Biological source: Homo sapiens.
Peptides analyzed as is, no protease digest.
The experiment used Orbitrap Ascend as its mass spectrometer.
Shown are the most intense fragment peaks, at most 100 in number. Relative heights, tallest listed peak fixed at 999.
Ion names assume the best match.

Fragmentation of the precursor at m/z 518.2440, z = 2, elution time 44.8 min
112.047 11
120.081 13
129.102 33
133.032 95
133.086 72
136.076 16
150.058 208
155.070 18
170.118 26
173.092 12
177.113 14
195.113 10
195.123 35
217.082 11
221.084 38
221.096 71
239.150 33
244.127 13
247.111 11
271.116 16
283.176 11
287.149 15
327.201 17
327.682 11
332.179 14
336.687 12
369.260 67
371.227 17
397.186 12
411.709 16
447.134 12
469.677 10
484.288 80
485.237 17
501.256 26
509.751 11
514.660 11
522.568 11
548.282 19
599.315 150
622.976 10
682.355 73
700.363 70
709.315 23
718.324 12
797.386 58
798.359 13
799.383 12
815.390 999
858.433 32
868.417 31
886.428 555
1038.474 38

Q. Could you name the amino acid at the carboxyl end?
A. Residue: methionine (M).

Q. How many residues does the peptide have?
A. It has 9 residues.

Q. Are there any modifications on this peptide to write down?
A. No reportable modification.

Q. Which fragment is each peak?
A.
y1 +M 150.058
y2 +A 221.096
b3 +RLV 369.260
b4 +D 484.288
b5 +D 599.315
b6 +T 700.363
b7 +D 815.390
b8 +A 886.428
b6-18 682.355
b7-18 797.386
b7-17 798.359
b8-18 868.417
a8 858.433
internal DT 217.082
internal DDTD 447.134

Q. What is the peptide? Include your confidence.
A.
#1 RLVDDTDAM - 99%

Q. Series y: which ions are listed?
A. y1 and y2.